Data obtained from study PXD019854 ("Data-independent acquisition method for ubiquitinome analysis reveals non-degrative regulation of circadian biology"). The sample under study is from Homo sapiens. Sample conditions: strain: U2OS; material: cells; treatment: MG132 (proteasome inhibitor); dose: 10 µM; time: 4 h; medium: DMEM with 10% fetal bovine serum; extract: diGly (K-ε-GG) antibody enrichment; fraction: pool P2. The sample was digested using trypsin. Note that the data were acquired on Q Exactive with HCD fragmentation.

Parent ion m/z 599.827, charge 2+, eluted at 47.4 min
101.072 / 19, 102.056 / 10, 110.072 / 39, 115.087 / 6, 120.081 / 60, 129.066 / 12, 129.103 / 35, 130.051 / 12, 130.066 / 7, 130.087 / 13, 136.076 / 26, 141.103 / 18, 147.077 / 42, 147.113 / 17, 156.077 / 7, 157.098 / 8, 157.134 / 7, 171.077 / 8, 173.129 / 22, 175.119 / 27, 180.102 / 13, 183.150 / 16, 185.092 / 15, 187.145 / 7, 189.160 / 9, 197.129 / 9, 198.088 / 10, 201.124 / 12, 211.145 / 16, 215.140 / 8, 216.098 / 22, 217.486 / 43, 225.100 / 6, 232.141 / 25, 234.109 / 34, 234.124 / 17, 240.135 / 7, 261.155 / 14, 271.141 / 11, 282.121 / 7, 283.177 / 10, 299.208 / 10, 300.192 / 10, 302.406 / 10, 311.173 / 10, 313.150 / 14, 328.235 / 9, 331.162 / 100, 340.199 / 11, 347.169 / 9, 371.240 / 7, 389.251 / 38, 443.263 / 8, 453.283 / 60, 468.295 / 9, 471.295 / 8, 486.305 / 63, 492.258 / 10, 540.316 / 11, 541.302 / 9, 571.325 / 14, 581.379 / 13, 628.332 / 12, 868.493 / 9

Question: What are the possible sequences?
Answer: GASLK[+114.0429]SPLPSQ 99%

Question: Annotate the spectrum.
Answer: a2 at 101.07; b2 at 129.07; y1-NH3 at 130.05; y1 at 147.08; b3-H2O at 198.09; b3 at 216.10; y2 at 234.11; b4-H2O at 311.17; y3-H2O at 313.15; y3 at 331.16; internal-SLK[+114.0429] at 443.26; internal-LK[+114.0429]SP at 540.32; y5 at 541.30; b5 at 571.33; y6 at 628.33; b8 at 868.49

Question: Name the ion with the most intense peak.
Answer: m/z 331.162 is labelled y3, which refers to the last 3 residues (PSQ), charge 1+.

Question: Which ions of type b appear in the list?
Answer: b2, b3, b5 and b8.

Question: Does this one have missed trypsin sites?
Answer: It has none.